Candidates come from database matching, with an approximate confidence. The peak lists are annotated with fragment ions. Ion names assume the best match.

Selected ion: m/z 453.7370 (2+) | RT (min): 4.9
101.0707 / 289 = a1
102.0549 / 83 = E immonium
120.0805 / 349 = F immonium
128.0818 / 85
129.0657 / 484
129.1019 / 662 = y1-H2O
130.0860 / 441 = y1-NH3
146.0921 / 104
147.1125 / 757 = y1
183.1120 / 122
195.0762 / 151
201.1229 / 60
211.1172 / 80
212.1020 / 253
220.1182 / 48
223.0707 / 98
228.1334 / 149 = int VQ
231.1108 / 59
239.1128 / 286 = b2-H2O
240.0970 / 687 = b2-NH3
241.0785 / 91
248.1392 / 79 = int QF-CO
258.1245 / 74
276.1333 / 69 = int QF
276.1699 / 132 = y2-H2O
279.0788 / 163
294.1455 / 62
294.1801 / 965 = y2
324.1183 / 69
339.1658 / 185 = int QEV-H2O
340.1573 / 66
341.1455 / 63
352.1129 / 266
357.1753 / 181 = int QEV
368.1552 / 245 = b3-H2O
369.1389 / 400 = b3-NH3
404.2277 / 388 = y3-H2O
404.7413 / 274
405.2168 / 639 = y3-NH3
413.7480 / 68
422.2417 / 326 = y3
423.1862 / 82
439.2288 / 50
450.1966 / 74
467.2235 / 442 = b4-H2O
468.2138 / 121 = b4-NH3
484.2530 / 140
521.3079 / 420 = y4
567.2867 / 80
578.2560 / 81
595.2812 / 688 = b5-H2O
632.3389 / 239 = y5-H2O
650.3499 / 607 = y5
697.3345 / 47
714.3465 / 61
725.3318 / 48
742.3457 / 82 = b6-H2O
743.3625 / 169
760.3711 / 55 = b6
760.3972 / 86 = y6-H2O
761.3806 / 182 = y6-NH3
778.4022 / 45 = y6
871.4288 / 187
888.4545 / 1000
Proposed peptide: QQEVQFK (confidence 0.99)
Explained intensity: 68%; Precursor neutral mass: 905.459 Da; Order not shown by the fragments: none

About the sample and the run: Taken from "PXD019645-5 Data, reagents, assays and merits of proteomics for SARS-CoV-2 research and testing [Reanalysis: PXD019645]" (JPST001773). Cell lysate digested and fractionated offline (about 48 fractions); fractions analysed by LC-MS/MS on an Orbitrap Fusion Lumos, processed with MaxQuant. Digestion protease: trypsin. Instrument used: Orbitrap Fusion Lumos.